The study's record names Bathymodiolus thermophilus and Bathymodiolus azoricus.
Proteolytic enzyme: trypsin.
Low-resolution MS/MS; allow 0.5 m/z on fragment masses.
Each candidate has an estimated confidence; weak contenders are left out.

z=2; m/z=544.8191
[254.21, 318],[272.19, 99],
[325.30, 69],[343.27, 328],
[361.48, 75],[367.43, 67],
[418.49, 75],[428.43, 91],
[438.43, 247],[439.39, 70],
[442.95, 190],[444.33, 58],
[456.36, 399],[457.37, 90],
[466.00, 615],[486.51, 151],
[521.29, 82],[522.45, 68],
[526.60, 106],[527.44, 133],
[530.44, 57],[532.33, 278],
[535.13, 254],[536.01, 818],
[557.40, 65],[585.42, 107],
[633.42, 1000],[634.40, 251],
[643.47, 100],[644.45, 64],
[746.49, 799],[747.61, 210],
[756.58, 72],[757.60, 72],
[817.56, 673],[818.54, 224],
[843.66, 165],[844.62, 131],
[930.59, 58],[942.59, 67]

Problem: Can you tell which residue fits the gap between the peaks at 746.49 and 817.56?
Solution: The observed gap, 71.07, agrees with the residue mass of alanine (A), 71.04.

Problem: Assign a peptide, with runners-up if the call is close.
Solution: ASIAITNGTIK
Probability: 99%

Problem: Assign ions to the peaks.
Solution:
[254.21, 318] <b3-H2O>,[272.19, 99] <b3>,
[325.30, 69] <b4-H2O>,[343.27, 328] <b4>,
[361.48, 75] <y3>,[367.43, 67] <?>,
[418.49, 75] <y4>,[428.43, 91] <?>,
[438.43, 247] <?>,[439.39, 70] <?>,
[442.95, 190] <?>,[444.33, 58] <?>,
[456.36, 399] <b5>,[457.37, 90] <b5 13C>,
[466.00, 615] <y9²⁺>,[486.51, 151] <?>,
[521.29, 82] <?>,[522.45, 68] <?>,
[526.60, 106] <?>,[527.44, 133] <?>,
[530.44, 57] <?>,[532.33, 278] <y5>,
[535.13, 254] <?>,[536.01, 818] <p-H2O²⁺>,
[557.40, 65] <b6>,[585.42, 107] <?>,
[633.42, 1000] <y6>,[634.40, 251] <y6 13C>,
[643.47, 100] <a7>,[644.45, 64] <?>,
[746.49, 799] <y7>,[747.61, 210] <y7 13C>,
[756.58, 72] <?>,[757.60, 72] <?>,
[817.56, 673] <y8>,[818.54, 224] <y8 13C>,
[843.66, 165] <?>,[844.62, 131] <?>,
[930.59, 58] <y9>,[942.59, 67] <b10>

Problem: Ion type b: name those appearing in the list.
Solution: b3, b4, b5, b6 and b10.

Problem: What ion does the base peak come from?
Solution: The peak at m/z 633.42 comes from y6, that is, the last 6 residues (TNGTIK), charge 1+.

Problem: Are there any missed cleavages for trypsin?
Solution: No site was missed.